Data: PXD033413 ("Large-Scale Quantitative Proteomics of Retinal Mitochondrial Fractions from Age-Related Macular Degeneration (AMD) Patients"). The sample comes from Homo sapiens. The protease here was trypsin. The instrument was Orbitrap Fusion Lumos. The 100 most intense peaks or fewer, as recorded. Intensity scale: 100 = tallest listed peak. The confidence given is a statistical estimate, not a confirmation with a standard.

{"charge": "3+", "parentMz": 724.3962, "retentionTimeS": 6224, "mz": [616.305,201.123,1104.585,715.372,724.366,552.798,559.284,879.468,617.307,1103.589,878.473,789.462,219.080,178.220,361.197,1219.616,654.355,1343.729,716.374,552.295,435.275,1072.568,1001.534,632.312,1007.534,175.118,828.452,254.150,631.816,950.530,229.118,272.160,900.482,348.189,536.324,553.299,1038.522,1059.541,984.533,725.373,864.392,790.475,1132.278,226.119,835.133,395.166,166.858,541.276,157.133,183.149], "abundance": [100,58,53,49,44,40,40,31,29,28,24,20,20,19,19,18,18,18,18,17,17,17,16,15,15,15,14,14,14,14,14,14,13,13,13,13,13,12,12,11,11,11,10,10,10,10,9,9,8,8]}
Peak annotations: 254.150 is b3-H2O+ | 272.160 is b3+ | 348.189 is y4+ | 541.276 is y6-H2O+ | 559.284 is y6+ | 616.305 is y7+ | 617.307 is y7+ isotope | 715.372 is y8+ | 716.374 is y8+ isotope | 789.462 is b7+ | 828.452 is y9+ | 984.533 is b20++ | 1072.568 is b10+ | 1343.729 is b13+
Peptide call: GLTFTLRPGEVTALVGPNGSGK (90%)
Elemental formula: C96H159N27O30
Mass error: -3.6 ppm
Share of listed intensity explained: 35%
Cleavages seen: 9 of 21
Order not fixed by the main ion series: G1-T3, F4-R7, P8-E10, V11-A13, P17-N18, G19-S20, G21-K22